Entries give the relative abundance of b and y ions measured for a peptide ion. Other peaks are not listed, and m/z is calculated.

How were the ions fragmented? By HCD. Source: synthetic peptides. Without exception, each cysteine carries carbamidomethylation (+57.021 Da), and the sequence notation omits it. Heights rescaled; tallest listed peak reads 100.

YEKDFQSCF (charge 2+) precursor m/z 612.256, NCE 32
{166.0863, 71%} <y1>, {293.1132, 44%} <b2>, {326.1169, 100%} <y2>,
{406.1847, 11%} <b6^2>, {413.1489, 18%} <y3>, {449.7007, 9%} <b7^2>,
{536.2351, 28%} <b4>, {683.3035, 28%} <b5>, {811.3621, 34%} <b6>,
{898.3941, 20%} <b7>, {931.3978, 53%} <y7>, {1060.4404, 14%} <y8>

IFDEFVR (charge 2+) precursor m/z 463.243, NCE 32
{175.1190, 13%} <y1>, {261.1598, 4%} <b2>, {274.1874, 2%} <y2>,
{376.1867, 4%} <b3>, {421.2558, 15%} <y3>, {550.2984, 39%} <y4>,
{665.3253, 100%} <y5>, {812.3937, 76%} <y6>

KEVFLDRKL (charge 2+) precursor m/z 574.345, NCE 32
{258.1448, 10%} <b2>, {260.1969, 3%} <y2>, {357.2133, 14%} <b3>,
{396.2423, 3%} <y6^2>, {416.2980, 21%} <y3>, {445.7766, 5%} <y7^2>,
{504.2816, 4%} <b4>, {508.7980, 8%} <b8^2>, {510.2979, 5%} <y8^2>,
{531.3250, 18%} <y4>, {617.3657, 3%} <b5>, {644.4090, 32%} <y5>,
{732.3926, 4%} <b6>, {791.4774, 80%} <y6>, {888.4938, 9%} <b7>,
{890.5458, 100%} <y7>, {1019.5884, 76%} <y8>

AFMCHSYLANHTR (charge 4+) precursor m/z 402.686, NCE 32
{175.1190, 41%} <y1>, {207.1164, 25%} <y3^2>, {219.1128, 16%} <b2>,
{264.1379, 16%} <y4^2>, {276.1666, 43%} <y2>, {299.6564, 17%} <y5^2>,
{356.1985, 15%} <y6^2>, {366.8528, 15%} <y9^3>, {413.2256, 44%} <y3>,
{420.1964, 22%} <y10^3>, {437.7301, 5%} <y7^2>, {463.8765, 17%} <y11^3>,
{481.2462, 18%} <y8^2>, {512.8994, 5%} <y12^3>, {527.2685, 80%} <y4>,
{549.7756, 42%} <y9^2>, {598.3056, 100%} <y5>, {629.7909, 21%} <y10^2>,
{711.3896, 41%} <y6>, {717.3081, 4%} <b12^2>, {874.4530, 38%} <y7>,
{961.4850, 62%} <y8>

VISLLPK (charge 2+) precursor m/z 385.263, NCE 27
{147.1128, 4%} <y1>, {213.1598, 19%} <b2>, {244.1656, 97%} <y2>,
{300.1918, 2%} <b3>, {335.7285, 1%} <y6^2>, {357.2496, 12%} <y3>,
{470.3337, 4%} <y4>, {557.3657, 100%} <y5>, {670.4498, 23%} <y6>

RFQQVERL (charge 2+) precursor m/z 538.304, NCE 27
{132.1019, 10%} <y1>, {280.6506, 6%} <b4^2>, {288.2030, 61%} <y2>,
{304.1768, 6%} <b2>, {330.1848, 5%} <b5^2>, {394.7061, 6%} <b6^2>,
{432.2354, 12%} <b3>, {472.7567, 100%} <b7^2>, {516.3140, 11%} <y4>,
{560.2939, 29%} <b4>, {644.3726, 12%} <y5>, {659.3624, 48%} <b5>,
{772.4312, 20%} <y6>, {788.4050, 99%} <b6>, {919.4996, 43%} <y7>

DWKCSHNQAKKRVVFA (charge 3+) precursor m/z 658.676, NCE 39
{237.1234, 52%} <y2>, {302.1135, 20%} <b2>, {339.1392, 11%} <b5^2>,
{407.6687, 13%} <b6^2>, {580.8486, 22%} <y10^2>, {590.2391, 11%} <b4>,
{591.3613, 52%} <y5>, {649.3780, 100%} <y11^2>, {692.8940, 43%} <y12^2>,
{719.4563, 67%} <y6>, {772.9094, 67%} <y13^2>, {836.9568, 48%} <y14^2>,
{847.5512, 70%} <y7>, {918.5883, 89%} <y8>, {1046.6470, 33%} <y9>,
{1160.6898, 48%} <y10>

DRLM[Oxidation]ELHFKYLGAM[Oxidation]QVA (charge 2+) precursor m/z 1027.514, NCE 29
{272.1353, 7%} <b2>, {317.1819, 9%} <y3>, {464.2173, 16%} <y4>,
{532.2548, 4%} <b4>, {592.2759, 7%} <y6>, {593.8055, 9%} <b9^2>,
{661.2974, 15%} <b5>, {705.3600, 16%} <y7>, {731.8792, 23%} <b11^2>,
{760.3900, 9%} <b12^2>, {774.3815, 26%} <b6>, {795.9085, 34%} <b13^2>,
{868.4233, 22%} <y8>, {869.4262, 60%} <b14^2>, {911.4404, 41%} <b7>,
{933.4555, 68%} <b15^2>, {970.0001, 24%} <y16^2>, {982.9897, 100%} <b16^2>,
{996.5182, 25%} <y9>, {1058.5088, 29%} <b8>, {1143.5867, 10%} <y10>,
{1186.6038, 27%} <b9>, {1280.6456, 10%} <y11>, {1349.6671, 10%} <b10>,
{1462.7511, 7%} <b11>

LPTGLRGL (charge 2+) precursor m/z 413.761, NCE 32
{132.1019, 4%} <y1>, {211.1441, 6%} <b2>, {345.2245, 2%} <y3>,
{348.2136, 2%} <b7^2>, {357.2189, 58%} <y7^2>, {458.3085, 3%} <y4>,
{515.3300, 46%} <y5>, {616.3777, 100%} <y6>, {695.4199, 4%} <b7>,
{713.4304, 42%} <y7>

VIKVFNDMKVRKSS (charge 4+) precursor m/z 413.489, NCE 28
{106.0499, 3%} <y1>, {193.0819, 1%} <y2>, {213.1598, 8%} <b2>,
{279.1655, 4%} <y7^3>, {288.6768, 1%} <y5^2>, {321.1768, 2%} <y3>,
{341.2547, 5%} <b3>, {352.7243, 7%} <y6^2>, {392.2266, 3%} <b10^3>,
{404.5449, 1%} <y10^3>, {418.2446, 46%} <y7^2>, {440.3231, 3%} <b4>,
{474.2546, 3%} <b8^2>, {475.7580, 13%} <y8^2>, {477.2780, 5%} <y4>,
{480.2660, 72%} <y12^3>, {517.9607, 53%} <y13^3>, {532.7795, 20%} <y9^2>,
{576.3464, 14%} <y5>, {606.3137, 51%} <y10^2>, {655.8479, 100%} <y11^2>,
{704.4413, 7%} <y6>, {719.8954, 25%} <y12^2>, {835.4818, 3%} <y7>,
{950.5088, 2%} <y8>, {1064.5518, 2%} <y9>

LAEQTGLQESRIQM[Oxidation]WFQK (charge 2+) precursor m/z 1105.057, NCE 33
{147.1128, 29%} <y1>, {185.1284, 74%} <b2>, {275.1714, 52%} <y2>,
{314.1711, 35%} <b3>, {422.2398, 100%} <y3>, {442.2296, 26%} <b4>,
{543.2773, 16%} <b5>, {600.2988, 26%} <b6>, {608.3191, 45%} <y4>,
{713.3828, 10%} <b7>, {755.3545, 23%} <y5>, {801.4012, 26%} <b14^2>,
{833.9221, 10%} <y13^2>, {841.4414, 13%} <b8>, {884.4460, 23%} <y14^2>,
{948.4753, 16%} <y15^2>, {970.4840, 10%} <b9>, {996.4971, 10%} <y7>,
{1012.9966, 23%} <y16^2>, {1048.5151, 10%} <y17^2>, {1213.6172, 45%} <b11>,
{1239.6302, 23%} <y9>, {1326.7012, 29%} <b12>, {1368.6729, 16%} <y10>,
{1454.7598, 65%} <b13>, {1496.7314, 35%} <y11>, {1601.7952, 16%} <b14>,
{1609.8156, 10%} <y12>, {1666.8370, 26%} <y13>, {1767.8846, 16%} <y14>,
{1787.8745, 13%} <b15>